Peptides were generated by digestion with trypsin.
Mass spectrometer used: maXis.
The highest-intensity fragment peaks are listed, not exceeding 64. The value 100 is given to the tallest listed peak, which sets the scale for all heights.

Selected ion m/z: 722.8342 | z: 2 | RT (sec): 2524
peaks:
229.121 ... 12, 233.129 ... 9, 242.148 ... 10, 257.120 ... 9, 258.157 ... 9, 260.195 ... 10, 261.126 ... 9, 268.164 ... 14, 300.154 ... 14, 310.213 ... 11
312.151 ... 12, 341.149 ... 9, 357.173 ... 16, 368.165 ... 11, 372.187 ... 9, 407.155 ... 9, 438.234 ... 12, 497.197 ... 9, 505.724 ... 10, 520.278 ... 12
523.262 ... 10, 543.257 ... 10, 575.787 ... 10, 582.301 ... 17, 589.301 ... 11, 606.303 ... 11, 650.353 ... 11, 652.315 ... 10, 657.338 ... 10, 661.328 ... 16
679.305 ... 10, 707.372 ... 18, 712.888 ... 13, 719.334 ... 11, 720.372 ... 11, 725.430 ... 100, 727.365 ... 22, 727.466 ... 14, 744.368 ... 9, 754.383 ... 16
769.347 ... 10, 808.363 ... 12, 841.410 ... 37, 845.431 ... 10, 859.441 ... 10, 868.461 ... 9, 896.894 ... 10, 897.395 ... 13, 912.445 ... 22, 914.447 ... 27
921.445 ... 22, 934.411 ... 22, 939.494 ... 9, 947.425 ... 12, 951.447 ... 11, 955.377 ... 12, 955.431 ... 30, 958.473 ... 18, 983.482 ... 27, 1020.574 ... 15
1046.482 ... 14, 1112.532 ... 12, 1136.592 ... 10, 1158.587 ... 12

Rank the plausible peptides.
GSTSEAASFSEMLK [99%]

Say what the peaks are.
y7 841.41; y9 983.48; y8 912.45; y6 754.38; y4 520.28; y10 1112.53; y5-H2O 589.30; y2 260.20

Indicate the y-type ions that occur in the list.
y2, y4, y6, y7, y8, y9 and y10.